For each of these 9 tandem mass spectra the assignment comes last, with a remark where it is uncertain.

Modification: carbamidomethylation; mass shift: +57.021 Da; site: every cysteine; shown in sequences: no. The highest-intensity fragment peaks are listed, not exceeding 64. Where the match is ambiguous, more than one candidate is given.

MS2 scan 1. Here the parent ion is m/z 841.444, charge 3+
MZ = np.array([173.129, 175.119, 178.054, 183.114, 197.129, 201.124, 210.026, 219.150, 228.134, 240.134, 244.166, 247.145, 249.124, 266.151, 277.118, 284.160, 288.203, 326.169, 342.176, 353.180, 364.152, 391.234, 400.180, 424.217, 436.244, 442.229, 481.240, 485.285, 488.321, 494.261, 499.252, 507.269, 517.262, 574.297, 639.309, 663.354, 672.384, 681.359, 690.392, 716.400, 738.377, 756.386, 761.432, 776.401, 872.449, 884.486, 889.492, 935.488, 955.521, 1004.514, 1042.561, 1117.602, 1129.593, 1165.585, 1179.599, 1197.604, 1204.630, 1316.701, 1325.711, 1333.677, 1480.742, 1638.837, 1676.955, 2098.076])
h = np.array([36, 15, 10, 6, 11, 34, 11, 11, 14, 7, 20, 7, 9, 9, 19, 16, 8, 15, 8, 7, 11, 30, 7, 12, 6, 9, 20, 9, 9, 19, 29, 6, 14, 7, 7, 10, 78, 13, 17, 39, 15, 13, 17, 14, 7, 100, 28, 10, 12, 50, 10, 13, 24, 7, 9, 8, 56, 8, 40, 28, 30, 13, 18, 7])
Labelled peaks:
int PAA	240.134
int PAP	266.151
int PVS	284.160
int PLD	326.169
y3	391.234
b5-H2O	400.180
int PVSSA	442.229
int PAPLD	494.261
b6-H2O	499.252
b6	517.262
y13++	663.354
y6	716.400
b9-H2O	738.377
b9	756.386
y8	884.486
y9	955.521
y10	1042.561
y11	1129.593
b14-H2O	1179.599
b14	1197.604
y13	1325.711
b17	1480.742
b19	1638.837
Top candidate: TGGTTVPAAPVSSAPVSSAPAPLDPFK, 0.90
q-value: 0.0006; Residues whose order the peaks leave open: T1-V6, P7-A9, P10-A14, P15-V16, P20-A21, P22-D24, P25-K27

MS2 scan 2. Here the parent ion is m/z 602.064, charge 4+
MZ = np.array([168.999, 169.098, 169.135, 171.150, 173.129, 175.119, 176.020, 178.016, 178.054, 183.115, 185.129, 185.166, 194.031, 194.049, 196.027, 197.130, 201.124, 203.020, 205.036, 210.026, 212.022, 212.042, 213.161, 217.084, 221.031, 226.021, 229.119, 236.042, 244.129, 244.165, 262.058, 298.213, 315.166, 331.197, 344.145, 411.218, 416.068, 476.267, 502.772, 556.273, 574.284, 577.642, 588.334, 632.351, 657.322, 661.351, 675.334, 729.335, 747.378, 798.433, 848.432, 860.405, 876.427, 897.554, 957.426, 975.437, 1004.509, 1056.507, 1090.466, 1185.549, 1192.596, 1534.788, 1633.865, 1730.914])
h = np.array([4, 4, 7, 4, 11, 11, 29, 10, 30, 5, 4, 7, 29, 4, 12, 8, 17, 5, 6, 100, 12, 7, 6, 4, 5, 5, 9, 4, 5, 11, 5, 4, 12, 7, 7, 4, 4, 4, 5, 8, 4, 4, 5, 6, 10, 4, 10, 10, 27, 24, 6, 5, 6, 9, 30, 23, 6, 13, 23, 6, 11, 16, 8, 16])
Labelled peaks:
y2	244.165
y3	331.197
b5-H2O	556.273
b5	574.284
y15+++	577.642
b6-H2O	657.322
b6	675.334
y7	798.433
y10	1192.596
y13	1534.788
y14	1633.865
y15	1730.914
Top candidate: KQDTTTPVVDKHEQPQIESPK, 0.90
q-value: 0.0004; Residues whose order the peaks leave open: K1-T5, V9-K11, H12-Q14, P15-E18, P20-K21

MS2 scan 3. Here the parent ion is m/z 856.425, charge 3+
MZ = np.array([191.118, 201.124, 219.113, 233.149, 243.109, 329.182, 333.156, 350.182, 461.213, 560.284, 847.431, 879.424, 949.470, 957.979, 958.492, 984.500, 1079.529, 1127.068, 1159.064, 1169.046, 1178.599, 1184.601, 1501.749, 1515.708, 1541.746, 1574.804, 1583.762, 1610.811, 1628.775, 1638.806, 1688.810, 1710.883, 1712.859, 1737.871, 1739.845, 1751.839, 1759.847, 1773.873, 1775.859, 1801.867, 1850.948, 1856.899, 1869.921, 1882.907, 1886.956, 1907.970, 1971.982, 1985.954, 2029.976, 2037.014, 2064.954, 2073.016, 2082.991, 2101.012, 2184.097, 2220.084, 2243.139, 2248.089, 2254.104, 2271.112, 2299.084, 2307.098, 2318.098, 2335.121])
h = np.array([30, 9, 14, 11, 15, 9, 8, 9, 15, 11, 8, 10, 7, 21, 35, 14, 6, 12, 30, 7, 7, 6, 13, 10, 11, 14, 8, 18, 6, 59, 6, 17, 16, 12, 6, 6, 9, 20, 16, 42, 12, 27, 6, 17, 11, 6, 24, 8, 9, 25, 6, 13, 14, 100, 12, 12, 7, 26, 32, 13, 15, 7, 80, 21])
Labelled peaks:
y4-NH3	461.213
y23++	984.500
b25-H2O	1886.956
Top candidate: IGGGGSGGGGAAAAATALSPGPTAPGGAAMTR, 0.60; or something unlisted, 0.40

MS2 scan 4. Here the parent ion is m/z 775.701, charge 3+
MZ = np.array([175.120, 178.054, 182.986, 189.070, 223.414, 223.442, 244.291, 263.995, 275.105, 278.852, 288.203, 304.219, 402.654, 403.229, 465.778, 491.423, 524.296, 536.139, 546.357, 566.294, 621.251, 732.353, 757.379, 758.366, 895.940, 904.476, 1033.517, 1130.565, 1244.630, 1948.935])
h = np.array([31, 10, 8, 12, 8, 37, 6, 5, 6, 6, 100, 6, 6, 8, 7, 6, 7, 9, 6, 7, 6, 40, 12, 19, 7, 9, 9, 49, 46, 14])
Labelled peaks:
b2	189.070
y5	546.357
y16++	895.940
y8	904.476
y9	1033.517
y10	1130.565
y18	1948.935
Top candidate: MGSTSATSKENTPEQDDVATKK, 0.90
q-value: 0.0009; Residues whose order the peaks leave open: M1-G2, S3-T4, S5-A6, T7-T12, Q15-D17, V18-K22

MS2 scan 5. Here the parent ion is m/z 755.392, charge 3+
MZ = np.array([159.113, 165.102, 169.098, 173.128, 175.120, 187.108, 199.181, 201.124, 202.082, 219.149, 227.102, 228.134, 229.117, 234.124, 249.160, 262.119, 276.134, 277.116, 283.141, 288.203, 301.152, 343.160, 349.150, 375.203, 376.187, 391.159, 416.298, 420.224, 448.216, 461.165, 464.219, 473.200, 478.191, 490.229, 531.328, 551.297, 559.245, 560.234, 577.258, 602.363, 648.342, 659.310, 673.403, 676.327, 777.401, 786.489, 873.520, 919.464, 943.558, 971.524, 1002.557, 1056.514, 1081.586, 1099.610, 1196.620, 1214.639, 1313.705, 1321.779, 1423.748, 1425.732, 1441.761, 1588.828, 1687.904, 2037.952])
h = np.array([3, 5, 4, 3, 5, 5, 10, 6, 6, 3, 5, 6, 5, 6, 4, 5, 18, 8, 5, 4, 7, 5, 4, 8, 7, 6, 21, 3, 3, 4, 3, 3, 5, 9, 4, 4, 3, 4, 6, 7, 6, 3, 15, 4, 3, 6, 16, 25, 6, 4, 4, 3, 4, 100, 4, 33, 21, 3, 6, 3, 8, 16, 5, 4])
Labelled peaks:
a2	159.113
b2-H2O	169.098
int SL-CO	173.128
b2	187.108
int SL	201.124
int SN	202.082
int PE	227.102
int QV	228.134
int EV	229.117
int NF-CO	234.124
int NF	262.119
int FQ	276.134
int FE	277.116
b3-H2O	283.141
b3	301.152
int QVD	343.160
int SNF	349.150
int VFQ	375.203
int FEV	376.187
int NFE	391.159
y3	416.298
a4	420.224
b4	448.216
int SNFE	478.191
int NFEV	490.229
y4	531.328
b5-H2O	559.245
b5-NH3	560.234
b5	577.258
y5	602.363
y12-H2O++	648.342
b6-NH3	659.310
y6	673.403
b6	676.327
y7	786.489
y8	873.520
y9	1002.557
y10-H2O	1081.586
y10	1099.610
y11-H2O	1196.620
y11	1214.639
y12	1313.705
y13-H2O	1423.748
y13	1441.761
y14	1588.828
y15	1687.904
Top candidate: VSNFEVFQVDPESLAADLRK, 0.99
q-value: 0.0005; Residues whose order the peaks leave open: V1-S2, L18-K20

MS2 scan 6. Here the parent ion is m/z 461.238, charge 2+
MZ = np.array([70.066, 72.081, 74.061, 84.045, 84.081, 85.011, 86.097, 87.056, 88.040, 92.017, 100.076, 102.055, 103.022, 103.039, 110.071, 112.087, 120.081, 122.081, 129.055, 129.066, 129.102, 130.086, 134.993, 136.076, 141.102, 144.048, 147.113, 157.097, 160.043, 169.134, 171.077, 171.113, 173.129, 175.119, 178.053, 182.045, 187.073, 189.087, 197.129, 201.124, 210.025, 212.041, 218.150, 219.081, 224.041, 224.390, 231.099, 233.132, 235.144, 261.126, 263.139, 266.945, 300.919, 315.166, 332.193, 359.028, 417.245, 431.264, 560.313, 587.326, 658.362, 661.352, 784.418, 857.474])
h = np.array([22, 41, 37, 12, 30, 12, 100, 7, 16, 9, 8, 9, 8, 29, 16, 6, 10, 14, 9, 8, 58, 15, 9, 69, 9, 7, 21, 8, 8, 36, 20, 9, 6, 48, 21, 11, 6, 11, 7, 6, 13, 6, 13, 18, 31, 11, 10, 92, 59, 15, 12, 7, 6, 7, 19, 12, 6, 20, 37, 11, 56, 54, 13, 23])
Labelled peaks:
imm(V)	72.081
imm(T)	74.061
imm(E-H2O)	84.045
imm(K-NH3)	84.081
imm(L/I)	86.097
imm(N)	87.056
imm(E)	102.055
y1-H2O	129.102
y1-NH3	130.086
y1	147.113
b2-CH4SO	197.129
y2-NH3	201.124
y2	218.150
a2	233.132
b2	261.126
y3-NH3	315.166
y3	332.193
y4	431.264
y6	661.352
Top candidate: M(+15.99)ITEVNAK, 0.95
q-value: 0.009; Residues whose order the peaks leave open: M1-I2, T3-E4

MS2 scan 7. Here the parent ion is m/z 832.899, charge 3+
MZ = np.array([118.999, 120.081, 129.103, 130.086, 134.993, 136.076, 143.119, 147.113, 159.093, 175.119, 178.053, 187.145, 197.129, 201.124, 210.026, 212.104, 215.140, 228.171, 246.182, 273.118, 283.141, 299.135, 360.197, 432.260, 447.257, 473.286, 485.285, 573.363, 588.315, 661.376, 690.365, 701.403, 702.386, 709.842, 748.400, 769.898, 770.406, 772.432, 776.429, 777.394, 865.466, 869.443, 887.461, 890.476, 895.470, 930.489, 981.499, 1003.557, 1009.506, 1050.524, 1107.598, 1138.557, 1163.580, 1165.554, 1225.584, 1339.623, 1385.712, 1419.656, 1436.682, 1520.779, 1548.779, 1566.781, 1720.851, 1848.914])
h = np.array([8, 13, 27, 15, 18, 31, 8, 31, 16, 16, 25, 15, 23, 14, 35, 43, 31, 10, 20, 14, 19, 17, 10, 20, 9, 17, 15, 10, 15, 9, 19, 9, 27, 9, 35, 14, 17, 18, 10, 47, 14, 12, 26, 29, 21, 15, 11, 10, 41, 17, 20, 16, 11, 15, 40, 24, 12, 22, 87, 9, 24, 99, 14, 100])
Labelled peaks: no assignments
Top candidate: no confident match

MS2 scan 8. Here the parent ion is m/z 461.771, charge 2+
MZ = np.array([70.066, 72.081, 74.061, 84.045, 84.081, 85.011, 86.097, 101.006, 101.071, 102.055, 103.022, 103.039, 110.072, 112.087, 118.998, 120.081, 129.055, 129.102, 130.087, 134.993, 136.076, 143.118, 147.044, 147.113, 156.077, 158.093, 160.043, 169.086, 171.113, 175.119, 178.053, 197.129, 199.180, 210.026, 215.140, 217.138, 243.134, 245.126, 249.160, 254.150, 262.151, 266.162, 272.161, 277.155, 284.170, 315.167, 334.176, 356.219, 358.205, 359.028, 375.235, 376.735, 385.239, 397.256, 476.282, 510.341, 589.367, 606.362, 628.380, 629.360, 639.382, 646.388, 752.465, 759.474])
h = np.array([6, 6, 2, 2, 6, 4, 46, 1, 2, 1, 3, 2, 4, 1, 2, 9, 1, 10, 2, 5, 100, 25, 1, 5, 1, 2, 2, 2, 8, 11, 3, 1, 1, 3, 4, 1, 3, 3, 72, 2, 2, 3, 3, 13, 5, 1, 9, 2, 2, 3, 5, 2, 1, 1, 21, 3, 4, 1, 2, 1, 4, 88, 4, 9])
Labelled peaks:
imm(T)	74.061
imm(L/I)	86.097
imm(R-NH3)	112.087
imm(Y)	136.076
int LG-CO	143.118
y1-NH3	158.093
int LG	171.113
y1	175.119
int IT-H2O	197.129
int IT	215.140
y2-NH3	245.126
a2	249.160
int GIT-H2O	254.150
y2	262.151
int GIT	272.161
b2	277.155
b3	334.176
y3-NH3	358.205
y3	375.235
y4	476.282
y5	589.367
y6-H2O	628.380
y6-NH3	629.360
y6	646.388
y7	759.474
Top candidate: YLGITLSR, 0.98
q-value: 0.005; Residues whose order the peaks leave open: none

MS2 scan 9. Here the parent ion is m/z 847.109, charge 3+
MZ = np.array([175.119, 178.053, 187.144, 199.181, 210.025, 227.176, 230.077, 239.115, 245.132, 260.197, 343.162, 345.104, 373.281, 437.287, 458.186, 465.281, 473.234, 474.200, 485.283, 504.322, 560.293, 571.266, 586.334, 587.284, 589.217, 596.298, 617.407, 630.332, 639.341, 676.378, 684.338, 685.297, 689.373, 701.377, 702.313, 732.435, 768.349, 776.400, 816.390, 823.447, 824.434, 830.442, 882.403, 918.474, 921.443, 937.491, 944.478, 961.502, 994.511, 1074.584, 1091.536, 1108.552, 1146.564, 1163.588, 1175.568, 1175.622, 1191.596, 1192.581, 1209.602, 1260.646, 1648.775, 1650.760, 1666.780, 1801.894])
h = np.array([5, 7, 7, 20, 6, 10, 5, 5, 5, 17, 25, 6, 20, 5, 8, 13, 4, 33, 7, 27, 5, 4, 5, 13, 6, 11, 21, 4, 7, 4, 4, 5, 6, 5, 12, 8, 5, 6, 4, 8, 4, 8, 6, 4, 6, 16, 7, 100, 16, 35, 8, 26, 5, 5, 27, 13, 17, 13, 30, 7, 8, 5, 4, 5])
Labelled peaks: no assignments
Top candidate: none found

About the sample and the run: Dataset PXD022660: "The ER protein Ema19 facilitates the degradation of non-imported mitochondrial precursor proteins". The study's record names Chlamydomonas reinhardtii and Saccharomyces cerevisiae. Enzymatic digestion was performed using trypsin. Data acquired on Q Exactive HF. Where isotope peaks gave a fragment's charge, it was converted to its singly charged m/z.